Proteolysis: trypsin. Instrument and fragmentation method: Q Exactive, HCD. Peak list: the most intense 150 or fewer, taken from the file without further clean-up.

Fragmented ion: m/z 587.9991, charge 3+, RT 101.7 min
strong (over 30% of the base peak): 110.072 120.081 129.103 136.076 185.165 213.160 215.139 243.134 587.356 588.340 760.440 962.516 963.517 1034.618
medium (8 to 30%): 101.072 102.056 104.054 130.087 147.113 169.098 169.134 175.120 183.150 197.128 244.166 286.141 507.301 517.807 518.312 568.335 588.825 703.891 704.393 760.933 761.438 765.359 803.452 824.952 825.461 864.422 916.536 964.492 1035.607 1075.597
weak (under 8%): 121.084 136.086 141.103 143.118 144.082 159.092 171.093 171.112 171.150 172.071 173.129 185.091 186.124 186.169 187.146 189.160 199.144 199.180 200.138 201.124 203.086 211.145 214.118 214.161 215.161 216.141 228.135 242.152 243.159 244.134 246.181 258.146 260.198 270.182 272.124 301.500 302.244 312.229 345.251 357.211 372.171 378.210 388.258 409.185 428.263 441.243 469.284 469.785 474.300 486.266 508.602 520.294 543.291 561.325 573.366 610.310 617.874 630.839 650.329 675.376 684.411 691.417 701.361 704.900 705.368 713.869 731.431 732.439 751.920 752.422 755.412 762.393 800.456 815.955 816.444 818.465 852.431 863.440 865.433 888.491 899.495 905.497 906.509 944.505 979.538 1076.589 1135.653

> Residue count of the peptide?
15 residues.

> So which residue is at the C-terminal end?
Lysine, K.

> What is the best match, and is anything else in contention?
IELGDVTPHNIK(+57.02)QLK (high, 85%); or IELGDVTPH(+57.02)NIKQLK (very low, 5%)

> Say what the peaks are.
101.072 Q immonium, 102.056 E immonium, 110.072 H immonium, 129.103 y1-H2O, 130.087 y1-NH3, 147.113 y1, 215.139 a2, 216.141 a2 13C, 243.134 b2, 244.134 b2 13C, 260.198 y2, 272.124 internal-GDV, 286.141 internal-LGD, 388.258 y3, 469.284 y7(2+), 469.785 y7(2+) 13C, 517.807 y8(2+), 518.312 y8(2+) 13C, 568.335 y9(2+), 573.366 y4, 617.874 y10(2+), 675.376 y11(2+), 703.891 y12(2+), 704.393 y12(2+) 13C, 704.900 y12(2+) 13C2, 751.920 y13-NH3(2+), 752.422 y13-NH3(2+) 13C, 760.440 y13(2+), 815.955 y14-H2O(2+), 816.444 y14-NH3(2+), 824.952 y14(2+), 825.461 y14(2+) 13C, 1034.618 y8, 1135.653 y9

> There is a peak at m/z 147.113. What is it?
m/z 147.113, ion y1, the last residue (K), charge 1+.

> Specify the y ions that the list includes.
y1, y2, y3, y4, y7, y8, y9, y10, y11, y12, y13 and y14.

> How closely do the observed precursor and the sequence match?
Calculated m/z: 588.0001; error: -1.7 ppm.

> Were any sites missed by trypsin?
No, none.